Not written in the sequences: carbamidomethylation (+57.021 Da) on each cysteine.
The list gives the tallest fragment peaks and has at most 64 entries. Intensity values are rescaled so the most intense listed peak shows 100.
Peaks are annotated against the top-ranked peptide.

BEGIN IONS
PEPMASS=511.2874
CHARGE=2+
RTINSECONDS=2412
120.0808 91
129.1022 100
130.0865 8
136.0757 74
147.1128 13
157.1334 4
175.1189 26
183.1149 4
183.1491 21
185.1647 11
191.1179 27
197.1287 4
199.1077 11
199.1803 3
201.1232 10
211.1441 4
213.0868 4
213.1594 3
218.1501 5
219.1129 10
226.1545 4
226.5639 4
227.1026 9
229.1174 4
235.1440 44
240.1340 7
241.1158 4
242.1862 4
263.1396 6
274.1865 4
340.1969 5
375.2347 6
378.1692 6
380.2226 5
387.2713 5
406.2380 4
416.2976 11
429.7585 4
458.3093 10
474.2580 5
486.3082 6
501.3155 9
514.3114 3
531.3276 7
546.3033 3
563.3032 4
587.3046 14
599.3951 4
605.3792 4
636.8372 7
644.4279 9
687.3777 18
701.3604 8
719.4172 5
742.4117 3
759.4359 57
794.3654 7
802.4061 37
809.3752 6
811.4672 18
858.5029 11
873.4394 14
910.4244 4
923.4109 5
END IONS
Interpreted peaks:
- y1, 175.1189
- y3, 416.2976
- y4, 531.3276
- y6, 759.4359
- y6^2, 380.2226
- y7, 858.5029
- y7^2, 429.7585
- b2, 263.1396
- b3, 378.1692
- y6-17, 742.4117
- a2, 235.1440
- imm. Y, 136.0757
Rank 1: YVDLDKLR (confidence 0.98)
Modified residues: none
Chemical formula: C46H76N12O14
Theoretical neutral mass: 1020.5604 Da
Precursor error: -0.1 ppm
Protein match: Elongation factor G (fusA, H9UDA0)
Position in protein: 8-15
Precursor neutral mass: 1020.560 Da
Order taken from the database: K6-L7

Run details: Organism(s): Fervidobacterium pennivorans DSM 9078. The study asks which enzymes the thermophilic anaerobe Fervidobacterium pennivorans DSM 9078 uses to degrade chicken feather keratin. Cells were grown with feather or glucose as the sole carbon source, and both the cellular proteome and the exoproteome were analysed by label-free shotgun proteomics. Experimental condition: strain: DSM 9078; genome: CP003260. The digestion used trypsin. Acquisition instrument: Orbitrap Exploris 480.